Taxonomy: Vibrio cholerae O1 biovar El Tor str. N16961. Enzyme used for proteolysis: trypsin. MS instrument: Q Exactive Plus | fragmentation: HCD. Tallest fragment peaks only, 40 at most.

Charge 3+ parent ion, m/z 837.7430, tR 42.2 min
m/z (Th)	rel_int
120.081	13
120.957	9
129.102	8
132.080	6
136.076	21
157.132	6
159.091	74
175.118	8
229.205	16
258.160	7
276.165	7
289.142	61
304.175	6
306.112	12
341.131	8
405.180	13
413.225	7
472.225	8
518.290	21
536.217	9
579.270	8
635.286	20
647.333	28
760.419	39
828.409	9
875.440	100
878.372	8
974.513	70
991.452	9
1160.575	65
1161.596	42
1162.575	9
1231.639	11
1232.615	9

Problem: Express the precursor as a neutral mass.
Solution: Neutral mass: 2510.207 Da; formula: (m/z − 1.00728) × 3.

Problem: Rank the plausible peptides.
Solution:
#1 TGM[+15.9949]VMVGGEITTSAWVDIEEITR (98%)

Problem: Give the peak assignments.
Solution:
- imm W, 159.091
- y1, 175.118
- y2-H2O, 258.160
- y2, 276.165
- b3, 306.112
- b4, 405.180
- y4, 518.290
- b5, 536.217
- b6, 635.286
- y5, 647.333
- y6, 760.419
- y7, 875.440
- b9, 878.372
- y8, 974.513
- b10, 991.452
- y9, 1160.575
- y10, 1231.639

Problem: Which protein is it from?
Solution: S-adenosylmethionine synthase (metK, Q9KUP3), residues 49 to 71.

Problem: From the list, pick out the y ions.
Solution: y1, y2, y4, y5, y6, y7, y8, y9 and y10.

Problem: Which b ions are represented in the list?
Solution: b3, b4, b5, b6, b9 and b10.